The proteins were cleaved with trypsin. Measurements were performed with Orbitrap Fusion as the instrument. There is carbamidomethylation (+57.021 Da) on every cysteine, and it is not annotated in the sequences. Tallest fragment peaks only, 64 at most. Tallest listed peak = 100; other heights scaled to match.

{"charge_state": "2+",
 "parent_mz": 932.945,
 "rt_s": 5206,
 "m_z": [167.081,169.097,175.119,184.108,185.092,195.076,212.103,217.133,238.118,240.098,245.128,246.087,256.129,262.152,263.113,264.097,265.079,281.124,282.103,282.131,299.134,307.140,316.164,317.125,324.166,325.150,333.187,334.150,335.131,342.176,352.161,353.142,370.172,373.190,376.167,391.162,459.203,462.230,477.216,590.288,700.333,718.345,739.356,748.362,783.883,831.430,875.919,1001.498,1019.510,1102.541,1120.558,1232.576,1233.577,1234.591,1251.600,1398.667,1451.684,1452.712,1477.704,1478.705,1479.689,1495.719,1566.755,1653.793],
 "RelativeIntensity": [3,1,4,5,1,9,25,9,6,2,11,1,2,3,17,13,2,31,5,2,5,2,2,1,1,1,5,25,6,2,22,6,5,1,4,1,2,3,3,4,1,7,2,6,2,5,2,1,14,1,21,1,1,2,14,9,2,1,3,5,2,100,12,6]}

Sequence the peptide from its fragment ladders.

Charge 2+ and m/z 932.945 put the neutral mass of the precursor at 1863.875 Da.

Beginning at water plus a proton (19.018), read the y ions from the C-terminus:
y1 175.119: +156.101 = R
y2 262.152: +87.033 = S
y3 333.187: +71.035 = A
y4 462.230: +129.043 = E
y5 590.288: +128.058 = Q
y6 718.345: +128.057 = Q
y7 831.430: +113.085 = L/I
y9 1019.510: +188.080 = a gap that could be G + M, or S + T
y10 1120.558: +101.048 = T
y11 1251.600: +131.042 = M
y12 1398.667: +147.067 = F
y13 1495.719: +97.052 = P
y14 1566.755: +71.036 = A
y15 1653.793: +87.038 = S
Gap between the last y ion and the whole peptide (MH+): 211.09 = a gap that could be N + P

The b ions, taken from the N-terminus, build up from a proton (1.007):
b2 212.103: +211.096 = a gap that could be N + P
b3 299.134: +87.031 = S
b4 370.172: +71.038 = A

The steps fix <211.096>SAPFMT<188.080>LQQEASR, where a mass stands for residues that they leave open. Each L may be isoleucine.

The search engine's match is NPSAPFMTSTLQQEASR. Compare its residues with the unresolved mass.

211.096 Da is NP, whose residues add up to 211.096.
188.080 Da is ST, whose residues add up to 188.080.
Calculated mass 1863.879 Da; observed 1863.875 Da.

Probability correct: 0.99
Explained peaks:
175.119 → y(1)+
262.152 → y(2)+
333.187 → y(3)+
462.230 → y(4)+
590.288 → y(5)+
718.345 → y(6)+
831.430 → y(7)+
1019.510 → y(9)+
1120.558 → y(10)+
1251.600 → y(11)+
1398.667 → y(12)+
1495.719 → y(13)+
748.362 → y(13)++
1566.755 → y(14)+
783.883 → y(14)++
1653.793 → y(15)+
875.919 → y(16)++
212.103 → b(2)+
299.134 → b(3)+
370.172 → b(4)+
316.164 → y(3)-NH3+
700.333 → y(6)-H2O+
1001.498 → y(9)-H2O+
1102.541 → y(10)-H2O+
1233.577 → y(11)-H2O+
1477.704 → y(13)-H2O+
1478.705 → y(13)-NH3+
739.356 → y(13)-H2O++
195.076 → b(2)-NH3+
281.124 → b(3)-H2O+
352.161 → b(4)-H2O+
353.142 → b(4)-NH3+
184.108 → a(2)+
342.176 → a(4)+
167.081 → internal PS-H2O
169.097 → internal AP
185.092 → internal PS
217.133 → internal PF-CO
238.118 → internal PSA-H2O
245.128 → internal PF
256.129 → internal PSA
376.167 → internal PFM
477.216 → internal PFMT
1234.591 → y(11)-H2O+ isotope